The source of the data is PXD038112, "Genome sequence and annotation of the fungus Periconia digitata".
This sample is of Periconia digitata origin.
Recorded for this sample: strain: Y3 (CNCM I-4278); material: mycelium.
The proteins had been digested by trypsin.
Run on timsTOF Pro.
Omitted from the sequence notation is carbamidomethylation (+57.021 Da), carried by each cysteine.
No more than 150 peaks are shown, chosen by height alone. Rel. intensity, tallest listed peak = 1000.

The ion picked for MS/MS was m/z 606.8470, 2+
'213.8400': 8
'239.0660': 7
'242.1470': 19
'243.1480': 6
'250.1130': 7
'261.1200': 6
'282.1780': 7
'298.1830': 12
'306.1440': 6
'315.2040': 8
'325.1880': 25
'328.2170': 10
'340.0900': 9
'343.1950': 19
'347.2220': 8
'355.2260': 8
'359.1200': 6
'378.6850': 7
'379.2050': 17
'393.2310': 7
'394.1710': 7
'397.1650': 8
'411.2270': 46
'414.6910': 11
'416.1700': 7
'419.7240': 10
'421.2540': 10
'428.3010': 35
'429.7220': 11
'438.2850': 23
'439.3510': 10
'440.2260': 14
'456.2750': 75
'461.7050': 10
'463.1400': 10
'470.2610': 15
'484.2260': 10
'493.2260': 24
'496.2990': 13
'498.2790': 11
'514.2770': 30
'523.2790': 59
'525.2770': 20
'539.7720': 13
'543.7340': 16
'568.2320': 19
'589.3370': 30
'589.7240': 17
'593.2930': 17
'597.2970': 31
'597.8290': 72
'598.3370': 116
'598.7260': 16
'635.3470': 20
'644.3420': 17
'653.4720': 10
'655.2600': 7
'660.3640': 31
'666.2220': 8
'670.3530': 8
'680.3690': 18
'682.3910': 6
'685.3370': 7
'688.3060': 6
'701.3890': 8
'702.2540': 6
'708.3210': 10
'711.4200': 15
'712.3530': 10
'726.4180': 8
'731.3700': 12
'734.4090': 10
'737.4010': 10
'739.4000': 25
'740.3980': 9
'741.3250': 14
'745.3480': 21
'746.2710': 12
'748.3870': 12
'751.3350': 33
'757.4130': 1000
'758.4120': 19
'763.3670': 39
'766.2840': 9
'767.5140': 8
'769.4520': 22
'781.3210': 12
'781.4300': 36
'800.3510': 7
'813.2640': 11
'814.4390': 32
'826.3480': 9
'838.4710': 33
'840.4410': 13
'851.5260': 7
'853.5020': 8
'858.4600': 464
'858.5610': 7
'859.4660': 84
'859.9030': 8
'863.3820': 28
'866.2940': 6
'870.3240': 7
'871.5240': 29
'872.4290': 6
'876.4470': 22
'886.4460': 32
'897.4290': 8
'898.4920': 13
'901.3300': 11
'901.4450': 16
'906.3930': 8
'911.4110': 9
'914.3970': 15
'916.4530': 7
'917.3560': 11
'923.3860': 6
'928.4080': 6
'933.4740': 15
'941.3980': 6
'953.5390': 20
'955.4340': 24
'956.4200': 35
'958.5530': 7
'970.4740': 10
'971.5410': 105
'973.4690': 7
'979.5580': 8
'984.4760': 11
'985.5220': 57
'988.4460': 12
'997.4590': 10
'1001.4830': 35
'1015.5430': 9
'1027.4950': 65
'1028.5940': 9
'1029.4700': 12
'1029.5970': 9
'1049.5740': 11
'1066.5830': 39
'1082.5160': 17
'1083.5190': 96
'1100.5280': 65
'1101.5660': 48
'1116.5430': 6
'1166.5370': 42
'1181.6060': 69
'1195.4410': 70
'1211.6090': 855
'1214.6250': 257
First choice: AGLLTPAGANISK [very strong, 99%]
Modified residues: none
Calculated monoisotopic mass: 1211.6874 Da
Error: -6.5 ppm
Bond coverage: 8 of 12
From protein: AAA+ ATPase domain-containing protein (PDIGIT_LOCUS12912, A0A9W4UQS9)
Protein positions: 946-958
Protein's organism: Periconia digitata
Residues whose order the peaks leave open: A1-L3, G8-N10
Peak annotations: y8+ at 757.4130 | y9+ at 858.4600 | prec-NH3++ at 598.3370 | y10+ at 971.5410 | y9+ 13C at 859.4660 | b5+ at 456.2750 | prec-H2O++ at 597.8290 | b12+ at 1066.5830 | y7+ at 660.3640 | y6+ at 589.3370 | y8-H2O+ at 739.4000 | y10-H2O+ at 953.5390 | b3+ at 242.1470 | y8+ 13C at 758.4120 | y8++ at 379.2050 | y9-H2O+ at 840.4410 | b12-NH3+ at 1049.5740 | b9-H2O+ at 734.4090 | y8-H2O+ 13C at 740.3980 | b4+ at 355.2260 | b11+ at 979.5580 | y3+ at 347.2220 | b3+ 13C at 243.1480